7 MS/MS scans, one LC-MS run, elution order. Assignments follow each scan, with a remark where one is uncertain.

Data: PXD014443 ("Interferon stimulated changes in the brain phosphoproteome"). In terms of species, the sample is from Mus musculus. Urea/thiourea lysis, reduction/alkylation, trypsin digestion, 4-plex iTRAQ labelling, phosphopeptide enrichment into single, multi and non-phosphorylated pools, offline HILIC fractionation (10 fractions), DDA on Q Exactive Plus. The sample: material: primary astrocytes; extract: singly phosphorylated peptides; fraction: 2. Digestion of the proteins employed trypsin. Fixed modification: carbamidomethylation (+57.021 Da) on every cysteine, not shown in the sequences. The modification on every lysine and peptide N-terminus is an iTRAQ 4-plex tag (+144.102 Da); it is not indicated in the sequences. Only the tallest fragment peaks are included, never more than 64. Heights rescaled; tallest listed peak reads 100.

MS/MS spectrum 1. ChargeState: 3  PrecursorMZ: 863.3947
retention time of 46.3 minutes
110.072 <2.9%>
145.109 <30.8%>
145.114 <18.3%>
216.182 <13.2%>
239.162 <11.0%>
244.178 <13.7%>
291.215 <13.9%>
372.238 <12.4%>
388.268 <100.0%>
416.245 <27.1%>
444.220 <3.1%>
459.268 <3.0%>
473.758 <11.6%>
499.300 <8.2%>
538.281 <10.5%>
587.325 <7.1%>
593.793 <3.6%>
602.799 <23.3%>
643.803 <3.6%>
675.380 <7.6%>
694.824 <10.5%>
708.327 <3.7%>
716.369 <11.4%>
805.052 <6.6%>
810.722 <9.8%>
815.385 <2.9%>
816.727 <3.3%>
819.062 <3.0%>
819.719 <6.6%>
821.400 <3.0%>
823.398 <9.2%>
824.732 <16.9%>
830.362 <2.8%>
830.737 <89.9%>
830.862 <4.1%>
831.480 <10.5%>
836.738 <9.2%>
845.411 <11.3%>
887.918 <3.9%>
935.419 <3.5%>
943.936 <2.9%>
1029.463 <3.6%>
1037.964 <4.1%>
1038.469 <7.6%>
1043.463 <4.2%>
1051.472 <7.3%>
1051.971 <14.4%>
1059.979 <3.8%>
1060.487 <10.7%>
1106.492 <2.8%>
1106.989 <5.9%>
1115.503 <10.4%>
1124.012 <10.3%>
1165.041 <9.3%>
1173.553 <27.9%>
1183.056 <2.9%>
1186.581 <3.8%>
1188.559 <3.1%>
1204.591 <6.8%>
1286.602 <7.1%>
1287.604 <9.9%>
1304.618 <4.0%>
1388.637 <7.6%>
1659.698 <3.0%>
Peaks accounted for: 291.215: y1, 388.268: y2, 675.380: y5, 831.480: y6, 416.245: y6^2, 473.758: y7^2, 538.281: y8^2, 1204.591: y9, 602.799: y9^2, 244.178: b1, 372.238: b2, 459.268: b3, 587.325: b4, 716.369: b5, 845.411: b6, 499.300: y3-18, 1186.581: y9-18, 593.793: y9-18^2, 1388.637: y11-98, 694.824: y11-98^2, 823.398: y13-98^2, 887.918: y14-98^2, 1059.979: y17-98^2, 1124.012: y18-98^2, 1286.602: b10-98, 643.803: b10-98^2, 708.327: b11-98^2, 830.362: b13-98^2, 943.936: b15-98^2, 1051.971: b17-98^2, 216.182: a1, 830.737: parent-98^3, 444.220: internal-RASE, 145.109: tag ion, 830.862: b13-98^2 13C, 1287.604: b10-98 13C
Peptide matches:
* VQSQEETRS[Phospho]DEEDRASEPK [90%]
* VQSQEET[Phospho]RSDEEDRASEPK [5%]
Bond coverage: 13 of 18
Protein's organism: Mus musculus
Order not fixed by the main ion series: T7-D10, A15-E17

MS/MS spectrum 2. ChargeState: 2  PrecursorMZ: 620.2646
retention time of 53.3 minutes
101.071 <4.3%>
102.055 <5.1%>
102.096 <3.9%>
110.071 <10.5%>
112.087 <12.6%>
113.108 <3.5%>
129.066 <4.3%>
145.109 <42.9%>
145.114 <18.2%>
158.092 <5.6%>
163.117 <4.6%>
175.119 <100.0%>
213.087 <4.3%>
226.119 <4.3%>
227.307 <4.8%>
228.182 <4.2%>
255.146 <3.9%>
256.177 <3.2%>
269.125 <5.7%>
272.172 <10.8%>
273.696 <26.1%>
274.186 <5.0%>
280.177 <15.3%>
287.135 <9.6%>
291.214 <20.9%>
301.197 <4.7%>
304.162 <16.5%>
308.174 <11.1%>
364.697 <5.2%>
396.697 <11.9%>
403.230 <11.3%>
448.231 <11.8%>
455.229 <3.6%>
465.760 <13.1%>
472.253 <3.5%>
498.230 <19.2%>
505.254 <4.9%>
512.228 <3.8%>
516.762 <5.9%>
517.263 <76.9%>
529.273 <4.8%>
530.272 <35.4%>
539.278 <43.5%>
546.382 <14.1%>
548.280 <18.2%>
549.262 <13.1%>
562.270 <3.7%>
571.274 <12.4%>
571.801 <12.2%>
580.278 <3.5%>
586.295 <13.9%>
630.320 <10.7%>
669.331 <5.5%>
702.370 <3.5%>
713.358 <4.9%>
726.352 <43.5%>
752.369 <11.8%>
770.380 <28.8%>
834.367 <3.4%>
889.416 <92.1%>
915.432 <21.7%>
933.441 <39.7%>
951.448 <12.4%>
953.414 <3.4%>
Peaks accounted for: 175.119: y1, 304.162: y2, 403.230: y3, 308.174: b1, 512.228: b3, 158.092: y1-17, 287.135: y2-17, 472.253: y4-98, 630.320: y6-98, 448.231: b3-64, 505.254: b4-64, 280.177: a1, 571.274: parent-98^2, 102.055: E immonium, 112.087: R-17 immonium, 145.109: tag ion
Peptide matches:
* YGM[Oxidation]GTS[Phospho]VER [75%]
* YGM[Oxidation]GT[Phospho]SVER [25%]
Protein's organism: Mus musculus

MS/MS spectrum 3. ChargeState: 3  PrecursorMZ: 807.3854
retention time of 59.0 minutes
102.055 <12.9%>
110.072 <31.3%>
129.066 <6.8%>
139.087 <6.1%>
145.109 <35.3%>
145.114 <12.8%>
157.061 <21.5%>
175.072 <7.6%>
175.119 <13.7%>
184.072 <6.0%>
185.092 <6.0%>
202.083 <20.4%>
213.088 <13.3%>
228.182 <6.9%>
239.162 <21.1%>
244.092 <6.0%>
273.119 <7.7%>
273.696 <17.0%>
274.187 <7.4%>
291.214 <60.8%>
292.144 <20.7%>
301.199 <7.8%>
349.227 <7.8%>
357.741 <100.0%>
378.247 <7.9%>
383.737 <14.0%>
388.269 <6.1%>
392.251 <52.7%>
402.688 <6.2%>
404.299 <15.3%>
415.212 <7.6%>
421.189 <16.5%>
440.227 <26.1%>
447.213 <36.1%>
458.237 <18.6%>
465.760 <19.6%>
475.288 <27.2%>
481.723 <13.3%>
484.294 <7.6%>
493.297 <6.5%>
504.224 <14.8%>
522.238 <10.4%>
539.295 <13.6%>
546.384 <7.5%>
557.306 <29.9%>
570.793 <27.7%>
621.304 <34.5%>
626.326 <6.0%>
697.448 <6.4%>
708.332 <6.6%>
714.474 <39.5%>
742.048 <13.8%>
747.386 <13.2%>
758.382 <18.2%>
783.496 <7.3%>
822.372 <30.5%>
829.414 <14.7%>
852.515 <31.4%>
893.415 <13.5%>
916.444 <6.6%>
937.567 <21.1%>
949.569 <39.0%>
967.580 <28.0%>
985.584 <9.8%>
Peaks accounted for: 291.214: y1, 404.299: y2, 714.474: y5, 357.741: y5^2, 292.144: b1, 421.189: b2, 522.238: b3, 621.304: b4, 708.332: b5, 822.372: b6, 893.415: b7, 274.187: y1-17, 697.448: y5-17, 349.227: y5-17^2, 783.496: y6-98, 392.251: y6-98^2, 967.580: y8-98, 484.294: y8-98^2, 458.237: b3-64, 504.224: b3-18, 557.306: b4-64, 758.382: b6-64, 829.414: b7-64, 916.444: b8-64, 157.061: internal-SS-18, 175.072: internal-SS, 184.072: internal-SN-18, 185.092: internal-PS, 202.083: internal-SN, 273.119: internal-SNA, 102.055: E immonium, 145.109: tag ion
Peptide matches:
* M[Oxidation]ETVSNASSSSNPSS[Phospho]PGRIK [90%]
Bond coverage: 10 of 19
Protein's organism: Mus musculus
Order not fixed by the main ion series: S8-S15, P16-R18

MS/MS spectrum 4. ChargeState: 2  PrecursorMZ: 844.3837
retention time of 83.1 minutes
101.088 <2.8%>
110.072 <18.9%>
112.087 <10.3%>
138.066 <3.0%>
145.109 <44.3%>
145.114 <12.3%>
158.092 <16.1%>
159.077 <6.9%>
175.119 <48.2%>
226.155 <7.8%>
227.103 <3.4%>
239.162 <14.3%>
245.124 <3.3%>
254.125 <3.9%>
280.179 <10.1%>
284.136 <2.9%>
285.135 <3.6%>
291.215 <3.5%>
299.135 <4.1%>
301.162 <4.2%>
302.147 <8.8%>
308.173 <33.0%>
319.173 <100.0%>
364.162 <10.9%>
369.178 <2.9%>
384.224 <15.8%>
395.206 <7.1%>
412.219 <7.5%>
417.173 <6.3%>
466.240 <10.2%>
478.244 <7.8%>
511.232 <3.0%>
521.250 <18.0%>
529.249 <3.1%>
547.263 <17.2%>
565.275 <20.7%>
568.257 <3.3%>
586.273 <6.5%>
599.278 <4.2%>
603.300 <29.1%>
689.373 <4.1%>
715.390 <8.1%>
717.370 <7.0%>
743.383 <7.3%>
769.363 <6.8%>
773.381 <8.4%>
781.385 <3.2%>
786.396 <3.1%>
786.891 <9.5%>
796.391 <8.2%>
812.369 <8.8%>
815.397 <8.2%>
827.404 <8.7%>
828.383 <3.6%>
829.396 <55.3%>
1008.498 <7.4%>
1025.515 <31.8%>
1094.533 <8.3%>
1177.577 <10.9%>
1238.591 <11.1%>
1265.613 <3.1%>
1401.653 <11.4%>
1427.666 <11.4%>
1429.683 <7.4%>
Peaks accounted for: 175.119: y1, 319.173: y3, 466.240: y4, 603.300: y5, 829.396: y7, 1025.515: y9, 308.173: b1, 395.206: b2, 158.092: y1-17, 245.124: y2-17, 301.162: y3-18, 302.147: y3-17, 586.273: y5-17, 812.369: y7-17, 1008.498: y9-17, 1094.533: y10-98, 478.244: b3-18, 565.275: b4-98, 280.179: a1, 227.103: internal-PE, 285.135: internal-HF, 364.162: internal-PEH, 511.232: internal-PEHF, 110.072: H immonium, 112.087: R-17 immonium, 145.109: tag ion
Peptide matches:
* YSTS[Phospho]PVPEHFGSR [90%]
* YST[Phospho]SPVPEHFGSR [5%]
Bond coverage: 8 of 12
Protein's organism: Mus musculus
Order not fixed by the main ion series: T3-S4, P5-V6, P7-E8, G11-S12

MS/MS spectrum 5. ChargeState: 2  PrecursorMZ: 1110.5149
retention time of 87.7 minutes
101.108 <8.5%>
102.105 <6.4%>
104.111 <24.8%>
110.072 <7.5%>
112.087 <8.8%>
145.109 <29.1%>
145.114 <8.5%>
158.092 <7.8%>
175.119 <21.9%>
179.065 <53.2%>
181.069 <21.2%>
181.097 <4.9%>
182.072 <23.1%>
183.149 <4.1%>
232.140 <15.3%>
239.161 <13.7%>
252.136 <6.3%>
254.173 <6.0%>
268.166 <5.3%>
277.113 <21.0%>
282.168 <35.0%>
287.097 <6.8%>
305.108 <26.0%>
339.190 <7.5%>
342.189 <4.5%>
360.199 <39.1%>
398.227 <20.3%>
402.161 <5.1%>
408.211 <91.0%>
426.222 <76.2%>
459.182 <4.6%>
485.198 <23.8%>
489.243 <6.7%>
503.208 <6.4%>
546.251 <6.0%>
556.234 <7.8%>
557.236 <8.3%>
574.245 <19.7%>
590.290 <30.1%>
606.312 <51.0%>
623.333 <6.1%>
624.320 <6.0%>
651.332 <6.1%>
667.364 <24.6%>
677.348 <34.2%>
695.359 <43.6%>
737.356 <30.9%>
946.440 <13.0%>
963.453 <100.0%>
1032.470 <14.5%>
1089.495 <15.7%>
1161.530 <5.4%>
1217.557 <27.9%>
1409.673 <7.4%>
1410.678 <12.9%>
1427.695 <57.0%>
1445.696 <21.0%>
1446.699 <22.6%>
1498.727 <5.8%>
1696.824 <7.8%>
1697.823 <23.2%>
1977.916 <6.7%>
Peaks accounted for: 175.119: y1, 232.140: y2, 360.199: y3, 489.243: y4, 590.290: y5, 737.356: y6, 963.453: y8, 282.168: b1, 339.190: b2, 426.222: b3, 624.320: b5, 695.359: b6, 158.092: y1-17, 342.189: y3-18, 1032.470: y9-98, 1089.495: y10-98, 1217.557: y12-98, 1427.695: y14-98, 1498.727: y15-98, 1696.824: y17-98, 408.211: b3-18, 606.312: b5-18, 677.348: b6-18, 254.173: a1, 398.227: a3, 667.364: a6, 268.166: internal-PIG, 110.072: H immonium, 112.087: R-17 immonium, 145.109: tag ion
Peptide matches:
* HGSPTAPIGAGS[Phospho]PEFTEQGR [99%]
Bond coverage: 12 of 19
Protein's organism: Mus musculus
Order not fixed by the main ion series: P4-T5, P7-S12, P13-E14

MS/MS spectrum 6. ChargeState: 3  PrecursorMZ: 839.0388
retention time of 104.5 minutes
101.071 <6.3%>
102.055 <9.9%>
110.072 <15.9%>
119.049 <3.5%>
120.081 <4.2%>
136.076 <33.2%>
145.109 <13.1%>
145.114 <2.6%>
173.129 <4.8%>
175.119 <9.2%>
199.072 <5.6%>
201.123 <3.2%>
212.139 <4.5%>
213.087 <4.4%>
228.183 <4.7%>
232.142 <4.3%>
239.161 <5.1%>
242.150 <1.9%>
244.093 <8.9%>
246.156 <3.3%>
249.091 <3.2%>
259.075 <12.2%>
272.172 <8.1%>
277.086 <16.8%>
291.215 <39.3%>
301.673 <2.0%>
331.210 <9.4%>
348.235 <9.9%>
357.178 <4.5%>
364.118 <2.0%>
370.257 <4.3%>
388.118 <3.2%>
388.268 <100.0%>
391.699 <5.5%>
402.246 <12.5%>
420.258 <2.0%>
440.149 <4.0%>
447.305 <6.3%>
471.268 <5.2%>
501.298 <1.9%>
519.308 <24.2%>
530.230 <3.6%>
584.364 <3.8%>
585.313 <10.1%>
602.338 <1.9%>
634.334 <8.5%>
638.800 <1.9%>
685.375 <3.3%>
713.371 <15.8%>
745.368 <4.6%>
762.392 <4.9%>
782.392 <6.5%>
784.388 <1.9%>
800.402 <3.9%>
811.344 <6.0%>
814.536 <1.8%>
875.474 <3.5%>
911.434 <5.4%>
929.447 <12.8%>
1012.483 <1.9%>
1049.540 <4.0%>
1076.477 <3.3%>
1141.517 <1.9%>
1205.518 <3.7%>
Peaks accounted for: 291.215: y1, 388.268: y2, 519.308: y3, 634.334: y4, 762.392: y5, 875.474: y6, 1049.540: y8, 232.142: b1, 331.210: b2, 402.246: b3, 811.344: b6, 370.257: y2-18, 501.298: y3-18, 745.368: y5-17, 471.268: b4-98, 585.313: b5-98, 713.371: b6-98, 800.402: b7-98, 929.447: b8-98, 1076.477: b9-98, 1205.518: b10-98, 173.129: internal-SL-28, 201.123: internal-SL, 242.150: internal-LQ, 244.093: internal-QD, 249.091: internal-EM[Oxidation]-28, 259.075: internal-EM[Oxidation]-18, 277.086: internal-EM[Oxidation], 357.178: internal-LQD, 364.118: internal-SEM[Oxidation], 440.149: internal-M[Oxidation]EY, 101.071: Q immonium, 102.055: E immonium, 136.076: Y immonium, 145.109: tag ion
Peptide matches:
* SVAS[Phospho]NQSEM[Oxidation]EYSSLQDMPK [99%]
Bond coverage: 11 of 18
Protein's organism: Mus musculus
Order not fixed by the main ion series: S4-Q6, S7-Y11

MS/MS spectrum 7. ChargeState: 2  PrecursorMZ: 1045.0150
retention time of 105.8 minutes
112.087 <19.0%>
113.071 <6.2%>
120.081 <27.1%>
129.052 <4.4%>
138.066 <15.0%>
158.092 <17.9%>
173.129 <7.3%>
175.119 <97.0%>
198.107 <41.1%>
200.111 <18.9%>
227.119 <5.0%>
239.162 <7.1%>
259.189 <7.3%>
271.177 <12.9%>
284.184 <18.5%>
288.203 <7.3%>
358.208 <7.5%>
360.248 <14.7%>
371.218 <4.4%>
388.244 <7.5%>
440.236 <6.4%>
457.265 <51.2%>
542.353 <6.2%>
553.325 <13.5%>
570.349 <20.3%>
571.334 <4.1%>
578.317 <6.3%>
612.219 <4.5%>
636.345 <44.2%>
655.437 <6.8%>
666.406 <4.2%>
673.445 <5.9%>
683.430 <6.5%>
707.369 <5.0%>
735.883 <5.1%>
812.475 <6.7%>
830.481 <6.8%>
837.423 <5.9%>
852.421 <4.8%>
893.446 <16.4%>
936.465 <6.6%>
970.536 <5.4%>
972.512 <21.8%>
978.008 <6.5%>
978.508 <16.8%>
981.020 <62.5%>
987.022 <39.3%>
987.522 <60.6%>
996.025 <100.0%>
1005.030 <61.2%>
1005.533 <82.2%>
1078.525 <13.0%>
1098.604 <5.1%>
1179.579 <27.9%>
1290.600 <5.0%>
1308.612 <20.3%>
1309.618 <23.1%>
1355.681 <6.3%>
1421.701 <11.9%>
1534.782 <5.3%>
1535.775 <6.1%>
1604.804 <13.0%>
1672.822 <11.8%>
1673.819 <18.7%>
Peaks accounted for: 175.119: y1, 288.203: y2, 636.345: y6, 893.446: y9, 1078.525: y11, 1179.579: y12, 1308.612: y13, 1421.701: y14, 1534.782: y15, 388.244: b2, 158.092: y1-17, 271.177: y2-17, 358.208: y3-17, 1290.600: y13-18, 371.218: b2-17, 457.265: b3-98, 570.349: b4-98, 683.430: b5-98, 812.475: b6-98, 970.536: b8-98, 1098.604: b9-98, 578.317: b10-98^2, 852.421: b16-98^2, 360.248: a2, 996.025: parent-98^2, 112.087: R-17 immonium, 120.081: F immonium, 1309.618: y13 13C, 1535.775: y15 13C
Peptide matches:
* RSS[Phospho]LIETGQGAEGGFSLR [95%]
Bond coverage: 10 of 17
Protein's organism: Mus musculus
Order not fixed by the main ion series: R1-S2, G8-Q9, G10-E12, G13-S16